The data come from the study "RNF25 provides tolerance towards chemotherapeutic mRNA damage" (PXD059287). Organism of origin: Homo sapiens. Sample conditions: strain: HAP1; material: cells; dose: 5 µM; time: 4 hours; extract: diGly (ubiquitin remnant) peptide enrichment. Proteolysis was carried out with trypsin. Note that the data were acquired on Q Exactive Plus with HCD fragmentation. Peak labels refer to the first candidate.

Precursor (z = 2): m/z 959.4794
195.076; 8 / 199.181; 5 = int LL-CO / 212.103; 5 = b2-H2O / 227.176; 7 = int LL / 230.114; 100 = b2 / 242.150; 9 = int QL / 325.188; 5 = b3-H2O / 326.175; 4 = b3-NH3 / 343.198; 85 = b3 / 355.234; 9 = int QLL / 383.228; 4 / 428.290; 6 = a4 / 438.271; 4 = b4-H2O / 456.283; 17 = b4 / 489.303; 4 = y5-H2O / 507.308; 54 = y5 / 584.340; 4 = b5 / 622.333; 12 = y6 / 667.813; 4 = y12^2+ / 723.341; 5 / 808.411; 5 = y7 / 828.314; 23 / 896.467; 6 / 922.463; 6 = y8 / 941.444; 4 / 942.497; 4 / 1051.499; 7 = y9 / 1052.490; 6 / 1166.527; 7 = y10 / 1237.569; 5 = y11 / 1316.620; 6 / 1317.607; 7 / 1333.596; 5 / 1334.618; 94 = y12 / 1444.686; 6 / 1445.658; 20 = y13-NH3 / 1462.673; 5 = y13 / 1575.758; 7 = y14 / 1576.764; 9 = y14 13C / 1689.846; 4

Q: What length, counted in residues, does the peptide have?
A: 17 residues long.

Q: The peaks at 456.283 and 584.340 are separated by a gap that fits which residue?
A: Gap: 128.057 | Match: glutamine (Q) | Residue mass: 128.059

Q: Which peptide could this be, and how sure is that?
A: {"TQLLQPADENWDPTGTK(+4.03)": "99%"}

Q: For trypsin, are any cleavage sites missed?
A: No site was missed.